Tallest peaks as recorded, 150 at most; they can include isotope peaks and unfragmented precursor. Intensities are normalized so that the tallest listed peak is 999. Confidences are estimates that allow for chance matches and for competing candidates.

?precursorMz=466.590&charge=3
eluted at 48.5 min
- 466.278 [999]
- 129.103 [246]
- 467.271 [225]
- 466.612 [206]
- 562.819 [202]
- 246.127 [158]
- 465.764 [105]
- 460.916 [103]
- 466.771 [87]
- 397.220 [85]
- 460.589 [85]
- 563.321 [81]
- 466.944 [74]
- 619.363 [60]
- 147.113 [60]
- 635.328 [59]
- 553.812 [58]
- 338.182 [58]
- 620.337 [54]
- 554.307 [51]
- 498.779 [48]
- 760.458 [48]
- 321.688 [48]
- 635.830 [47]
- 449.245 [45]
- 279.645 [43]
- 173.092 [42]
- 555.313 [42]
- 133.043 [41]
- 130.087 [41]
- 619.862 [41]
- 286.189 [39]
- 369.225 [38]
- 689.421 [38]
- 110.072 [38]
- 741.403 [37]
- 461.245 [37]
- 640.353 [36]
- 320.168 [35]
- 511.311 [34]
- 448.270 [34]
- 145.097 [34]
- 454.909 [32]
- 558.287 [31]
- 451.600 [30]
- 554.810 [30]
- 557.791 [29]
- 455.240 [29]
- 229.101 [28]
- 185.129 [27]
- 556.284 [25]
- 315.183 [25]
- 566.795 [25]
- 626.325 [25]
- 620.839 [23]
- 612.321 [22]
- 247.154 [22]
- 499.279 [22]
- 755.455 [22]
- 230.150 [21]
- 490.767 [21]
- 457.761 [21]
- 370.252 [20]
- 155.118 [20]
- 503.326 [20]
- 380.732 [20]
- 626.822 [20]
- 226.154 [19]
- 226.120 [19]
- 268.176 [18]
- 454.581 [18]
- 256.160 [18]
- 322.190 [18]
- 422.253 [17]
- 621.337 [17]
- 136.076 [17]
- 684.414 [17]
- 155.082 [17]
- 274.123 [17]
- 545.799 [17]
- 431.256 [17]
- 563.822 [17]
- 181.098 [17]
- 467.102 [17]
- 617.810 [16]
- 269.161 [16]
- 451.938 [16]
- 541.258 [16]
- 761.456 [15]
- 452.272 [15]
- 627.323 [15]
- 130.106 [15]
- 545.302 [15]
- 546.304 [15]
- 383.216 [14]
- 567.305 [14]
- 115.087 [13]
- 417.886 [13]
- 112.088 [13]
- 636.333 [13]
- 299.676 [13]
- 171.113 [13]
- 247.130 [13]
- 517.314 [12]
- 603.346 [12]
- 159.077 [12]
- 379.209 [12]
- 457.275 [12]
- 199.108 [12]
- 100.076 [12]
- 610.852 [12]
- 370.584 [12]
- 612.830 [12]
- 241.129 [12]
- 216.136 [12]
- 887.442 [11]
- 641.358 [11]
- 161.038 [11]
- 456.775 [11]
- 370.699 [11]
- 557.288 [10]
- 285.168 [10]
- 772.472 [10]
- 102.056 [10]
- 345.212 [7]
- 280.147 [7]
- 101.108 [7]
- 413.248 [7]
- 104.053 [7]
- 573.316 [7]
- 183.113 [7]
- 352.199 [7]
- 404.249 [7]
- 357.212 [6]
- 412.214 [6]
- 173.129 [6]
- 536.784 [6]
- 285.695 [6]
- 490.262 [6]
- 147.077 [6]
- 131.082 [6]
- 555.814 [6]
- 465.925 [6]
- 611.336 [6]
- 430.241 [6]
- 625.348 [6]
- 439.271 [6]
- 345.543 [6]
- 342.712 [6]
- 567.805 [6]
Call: C(cam)LQRVTEARHK
Certainty: very likely
Monoisotopic mass: 1396.7358 Da; Explained intensity: 31%; Backbone bonds with an ion: 8 of 10; Organism: Homo sapiens; Precursor neutral mass: 1396.748 Da; Residues the ladder does not order: Q3-R4, A8-R9
Ions assigned: 129.103 -> y1-H2O, 562.819 -> y9++, 246.127 -> a2, 460.916 -> precursor-NH3+++, 460.589 -> precursor-H2O+++, 563.321 -> y9++ isotope, 619.363 -> y10++, 147.113 -> y1, 553.812 -> y9-H2O++, 279.645 -> b4++, 133.043 -> a1, 130.087 -> y1-NH3, 619.862 -> y10++ isotope, 110.072 -> imm(H), 741.403 -> y6, 640.353 -> y5, 511.311 -> y4, 558.287 -> b4, 557.791 -> b9++, 626.325 -> b10++, 626.822 -> b10++ isotope, 256.160 -> y4++, 274.123 -> b2, 563.822 -> y9++ 2nd isotope, 617.810 -> b10-NH3++, 541.258 -> b4-NH3, 627.323 -> b10++ 2nd isotope, 130.106 -> y1-H2O isotope, 112.088 -> imm(R-NH3), 247.130 -> a2 isotope, 610.852 -> y10-NH3++, 887.442 -> b7, 641.358 -> y5 isotope, 370.699 -> b6-H2O++, 285.168 -> QR internal, 102.056 -> imm(E), 280.147 -> b4++ isotope, 101.108 -> imm(K)

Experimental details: Taxon: Homo sapiens. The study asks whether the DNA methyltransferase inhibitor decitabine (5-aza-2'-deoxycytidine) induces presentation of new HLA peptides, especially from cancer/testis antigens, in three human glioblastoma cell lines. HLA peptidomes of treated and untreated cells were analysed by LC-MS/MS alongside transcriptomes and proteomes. Precursor fragmentation: HCD.